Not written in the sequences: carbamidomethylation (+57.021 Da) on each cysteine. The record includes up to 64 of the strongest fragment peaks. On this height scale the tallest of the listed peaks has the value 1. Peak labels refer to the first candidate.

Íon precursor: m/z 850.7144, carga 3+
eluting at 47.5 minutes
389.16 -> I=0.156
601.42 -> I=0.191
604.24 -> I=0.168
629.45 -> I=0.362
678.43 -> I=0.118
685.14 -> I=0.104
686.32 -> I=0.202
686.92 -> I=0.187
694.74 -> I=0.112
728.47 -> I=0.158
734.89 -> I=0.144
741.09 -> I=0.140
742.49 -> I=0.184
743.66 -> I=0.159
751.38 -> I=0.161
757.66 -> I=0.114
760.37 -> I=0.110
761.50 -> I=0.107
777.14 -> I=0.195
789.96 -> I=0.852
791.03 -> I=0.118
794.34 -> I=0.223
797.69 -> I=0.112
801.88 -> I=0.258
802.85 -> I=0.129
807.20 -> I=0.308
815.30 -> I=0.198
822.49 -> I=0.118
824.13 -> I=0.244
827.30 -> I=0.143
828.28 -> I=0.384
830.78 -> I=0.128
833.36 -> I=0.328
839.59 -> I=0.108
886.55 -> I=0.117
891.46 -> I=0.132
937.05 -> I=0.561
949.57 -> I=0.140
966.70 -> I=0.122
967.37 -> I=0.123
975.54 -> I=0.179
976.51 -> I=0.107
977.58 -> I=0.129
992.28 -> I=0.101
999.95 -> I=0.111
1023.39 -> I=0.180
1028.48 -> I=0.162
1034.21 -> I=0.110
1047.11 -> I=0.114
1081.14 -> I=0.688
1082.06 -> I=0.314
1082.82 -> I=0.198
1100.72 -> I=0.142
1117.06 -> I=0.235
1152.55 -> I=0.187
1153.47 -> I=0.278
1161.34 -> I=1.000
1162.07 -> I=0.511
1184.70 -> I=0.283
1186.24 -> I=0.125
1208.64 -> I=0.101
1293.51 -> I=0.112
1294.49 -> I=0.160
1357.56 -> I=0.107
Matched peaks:
389.16	y3+
601.42	y5+
629.45	y10++
686.92	y11++
751.38	y12++
807.20	b21+++
886.55	b16-H2O++
891.46	b8+
975.54	b17++
1023.39	y18++
1081.14	y19++
1161.34	y20++ or b20++
1293.51	b12+
Likeliest peptide: TKCDSSPDSAEDVRKLCPDCPL
Posterior probability: 90%
Lower-ranked matches: none
Precursor mass error: +0.7 ppm | Source protein: Alpha-2-HS-glycoprotein (AHSG, P12763) | Order taken from the database: T1-C3, S5-D8, S9-A10, V13-C17, P18-D19, C20-P21

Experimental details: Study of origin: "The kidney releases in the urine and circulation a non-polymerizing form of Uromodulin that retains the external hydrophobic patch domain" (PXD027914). The biological material was derived from Homo sapiens. Conditions of this sample: method: Orbitrap Fusion Lumos, chymotrypsin digest, CID. Cleaved with chymotrypsin. MS2 fragmentation method: CID. The fragment scans are low resolution (about ±0.5 m/z).